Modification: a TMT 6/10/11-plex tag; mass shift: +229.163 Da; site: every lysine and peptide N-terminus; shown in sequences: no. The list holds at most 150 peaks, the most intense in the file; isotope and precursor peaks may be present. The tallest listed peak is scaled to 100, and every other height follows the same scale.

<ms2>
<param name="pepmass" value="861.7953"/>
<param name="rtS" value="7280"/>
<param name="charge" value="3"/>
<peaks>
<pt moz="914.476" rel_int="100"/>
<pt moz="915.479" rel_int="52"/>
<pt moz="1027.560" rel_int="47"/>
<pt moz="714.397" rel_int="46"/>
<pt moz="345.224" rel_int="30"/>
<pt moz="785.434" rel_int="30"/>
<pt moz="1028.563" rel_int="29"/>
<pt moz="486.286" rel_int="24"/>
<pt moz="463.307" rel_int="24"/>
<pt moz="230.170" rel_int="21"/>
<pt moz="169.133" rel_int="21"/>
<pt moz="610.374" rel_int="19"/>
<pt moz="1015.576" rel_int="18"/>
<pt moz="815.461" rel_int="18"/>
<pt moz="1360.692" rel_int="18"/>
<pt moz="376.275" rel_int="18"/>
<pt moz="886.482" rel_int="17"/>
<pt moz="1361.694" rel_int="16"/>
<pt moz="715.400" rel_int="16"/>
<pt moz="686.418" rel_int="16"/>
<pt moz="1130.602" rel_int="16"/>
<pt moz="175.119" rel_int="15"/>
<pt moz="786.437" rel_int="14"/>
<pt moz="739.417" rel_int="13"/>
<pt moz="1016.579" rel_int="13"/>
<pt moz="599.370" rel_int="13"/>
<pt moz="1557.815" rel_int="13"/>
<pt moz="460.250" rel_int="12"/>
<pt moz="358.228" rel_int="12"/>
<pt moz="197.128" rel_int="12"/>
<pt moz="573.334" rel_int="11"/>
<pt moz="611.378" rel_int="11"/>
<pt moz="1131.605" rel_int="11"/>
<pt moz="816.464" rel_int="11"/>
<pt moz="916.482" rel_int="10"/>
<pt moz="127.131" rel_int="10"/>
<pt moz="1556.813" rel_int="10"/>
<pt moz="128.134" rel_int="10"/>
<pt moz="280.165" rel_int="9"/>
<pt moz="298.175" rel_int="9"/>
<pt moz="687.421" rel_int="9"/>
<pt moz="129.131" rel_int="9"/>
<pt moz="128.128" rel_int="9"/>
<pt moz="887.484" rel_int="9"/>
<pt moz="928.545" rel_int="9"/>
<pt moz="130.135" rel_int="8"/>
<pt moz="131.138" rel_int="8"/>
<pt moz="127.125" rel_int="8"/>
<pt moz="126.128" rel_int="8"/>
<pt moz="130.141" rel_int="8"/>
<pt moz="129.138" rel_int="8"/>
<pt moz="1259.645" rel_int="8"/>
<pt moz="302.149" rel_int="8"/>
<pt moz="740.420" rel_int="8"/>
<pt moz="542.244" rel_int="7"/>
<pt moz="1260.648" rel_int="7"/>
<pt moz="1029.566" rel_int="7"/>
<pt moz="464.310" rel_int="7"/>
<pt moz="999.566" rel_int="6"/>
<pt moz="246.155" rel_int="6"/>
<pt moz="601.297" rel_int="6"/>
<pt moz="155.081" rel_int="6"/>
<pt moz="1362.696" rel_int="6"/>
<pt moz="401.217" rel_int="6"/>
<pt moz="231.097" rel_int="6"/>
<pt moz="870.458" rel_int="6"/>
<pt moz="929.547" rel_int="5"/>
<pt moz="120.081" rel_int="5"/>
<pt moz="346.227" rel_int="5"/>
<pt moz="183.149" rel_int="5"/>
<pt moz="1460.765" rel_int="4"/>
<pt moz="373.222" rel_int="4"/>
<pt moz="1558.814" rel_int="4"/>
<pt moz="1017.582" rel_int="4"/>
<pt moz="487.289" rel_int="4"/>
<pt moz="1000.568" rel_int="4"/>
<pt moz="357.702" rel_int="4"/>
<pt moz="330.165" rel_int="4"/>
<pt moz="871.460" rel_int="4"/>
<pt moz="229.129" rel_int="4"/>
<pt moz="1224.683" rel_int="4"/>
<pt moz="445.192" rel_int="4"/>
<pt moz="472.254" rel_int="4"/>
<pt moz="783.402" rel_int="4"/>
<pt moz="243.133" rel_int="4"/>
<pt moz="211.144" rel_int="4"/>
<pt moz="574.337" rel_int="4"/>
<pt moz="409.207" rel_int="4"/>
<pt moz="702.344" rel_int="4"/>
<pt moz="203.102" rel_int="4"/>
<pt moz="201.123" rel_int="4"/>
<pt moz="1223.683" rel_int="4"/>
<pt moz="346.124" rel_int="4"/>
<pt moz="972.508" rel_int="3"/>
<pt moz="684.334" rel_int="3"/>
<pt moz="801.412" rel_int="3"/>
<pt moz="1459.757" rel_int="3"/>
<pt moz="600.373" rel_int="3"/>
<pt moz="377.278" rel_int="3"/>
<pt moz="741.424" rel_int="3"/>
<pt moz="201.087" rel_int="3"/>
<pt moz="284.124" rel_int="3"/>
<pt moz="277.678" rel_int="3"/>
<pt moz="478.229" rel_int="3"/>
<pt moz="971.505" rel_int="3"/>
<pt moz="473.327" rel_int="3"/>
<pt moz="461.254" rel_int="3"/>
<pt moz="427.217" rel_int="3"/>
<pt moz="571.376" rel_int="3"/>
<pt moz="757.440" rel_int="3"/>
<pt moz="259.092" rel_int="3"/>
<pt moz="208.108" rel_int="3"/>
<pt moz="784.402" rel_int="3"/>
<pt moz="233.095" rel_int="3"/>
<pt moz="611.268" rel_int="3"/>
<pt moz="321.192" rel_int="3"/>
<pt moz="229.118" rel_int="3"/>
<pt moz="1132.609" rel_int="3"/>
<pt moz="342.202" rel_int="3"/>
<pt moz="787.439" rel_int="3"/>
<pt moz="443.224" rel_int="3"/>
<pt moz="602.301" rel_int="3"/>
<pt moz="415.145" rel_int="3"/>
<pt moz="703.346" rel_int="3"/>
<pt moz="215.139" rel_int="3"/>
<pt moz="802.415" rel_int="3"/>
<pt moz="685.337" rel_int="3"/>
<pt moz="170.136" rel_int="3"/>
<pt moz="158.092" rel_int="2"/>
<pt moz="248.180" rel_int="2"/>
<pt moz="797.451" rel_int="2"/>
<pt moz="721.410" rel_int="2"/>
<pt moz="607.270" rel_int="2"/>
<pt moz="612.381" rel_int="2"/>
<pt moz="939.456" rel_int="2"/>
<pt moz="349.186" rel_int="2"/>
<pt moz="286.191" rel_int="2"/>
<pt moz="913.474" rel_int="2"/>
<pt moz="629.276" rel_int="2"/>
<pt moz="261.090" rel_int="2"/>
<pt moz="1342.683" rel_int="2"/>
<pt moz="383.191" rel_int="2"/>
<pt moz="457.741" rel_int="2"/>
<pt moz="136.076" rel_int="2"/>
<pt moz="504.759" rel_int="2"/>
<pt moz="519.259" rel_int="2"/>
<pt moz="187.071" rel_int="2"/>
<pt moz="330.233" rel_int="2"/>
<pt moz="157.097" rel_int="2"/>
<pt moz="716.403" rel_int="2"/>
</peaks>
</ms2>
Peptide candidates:
1. QQIDAELPVTEDSLEIIDVAR 0.99
Cleavages seen: 20 of 20
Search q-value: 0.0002
Observed mass: 2582.364 Da
Annotated peaks:
126.13	reporter ion
127.13	reporter ion
127.13	reporter ion
128.13	reporter ion
128.13	reporter ion
129.13	reporter ion
129.14	reporter ion
130.14	reporter ion
130.14	reporter ion
131.14	reporter ion
158.09	y1-NH3+
169.13	int PV-CO
170.14	int PV-CO M+1
175.12	y1+
183.15	int LP-CO
187.07	int DA
197.13	int PV
201.09	int AE
201.12	int VT
203.10	int TE-CO
211.14	int LP
215.14	int EL-CO
229.12	int ID
229.13	y2-NH3+
230.17	intact tag
231.10	int TE
243.13	int EL
246.16	y2+
280.17	int PVT-H2O
298.18	int PVT
330.17	int VTE
330.23	a1+
342.20	int IID
345.22	y3+
346.12	int TED
346.23	y3+ M+1
358.23	b1+
427.22	int PVTE
443.22	y4-NH3+
445.19	int VTED
460.25	y4+
461.25	y4+ M+1
486.29	b2+
487.29	b2+ M+1
542.24	int PVTED
571.38	a3+
573.33	y5+
574.34	y5+ M+1
599.37	b3+
600.37	b3+ M+1
629.28	int PVTEDS
686.42	y6+
687.42	y6+ M+1
714.40	b4+
715.40	b4+ M+1
716.40	b4+ M+2
757.44	a5+
785.43	b5+
786.44	b5+ M+1
787.44	b5+ M+2
797.45	y7-H2O+
815.46	y7+
816.46	y7+ M+1
886.48	a6+
887.48	a6+ M+1
914.48	b6+
915.48	b6+ M+1
916.48	b6+ M+2
928.55	y8+
929.55	y8+ M+1
999.57	a7+
1000.57	a7+ M+1
1015.58	y9+
1016.58	y9+ M+1
1017.58	y9+ M+2
1027.56	b7+
1028.56	b7+ M+1
1029.57	b7+ M+2
1130.60	y10+
1131.61	y10+ M+1
1132.61	y10+ M+2
1223.68	b9+
1224.68	b9+ M+1
1259.65	y11+
1260.65	y11+ M+1
1342.68	y12-H2O+
1360.69	y12+
1361.69	y12+ M+1
1362.70	y12+ M+2
1459.76	y13+
1460.77	y13+ M+1
1556.81	y14+
1557.82	y14+ M+1
1558.81	y14+ M+2

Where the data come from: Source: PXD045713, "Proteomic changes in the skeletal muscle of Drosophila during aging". The sample originates from Drosophila melanogaster. The sample: run type: fraction series; strain: w1118; material: thorax (skeletal muscle), male; mixed conditions: age 1 week and 8 weeks; fraction: 1. Protease used: trypsin. Which instrument and fragmentation? Orbitrap Fusion and HCD.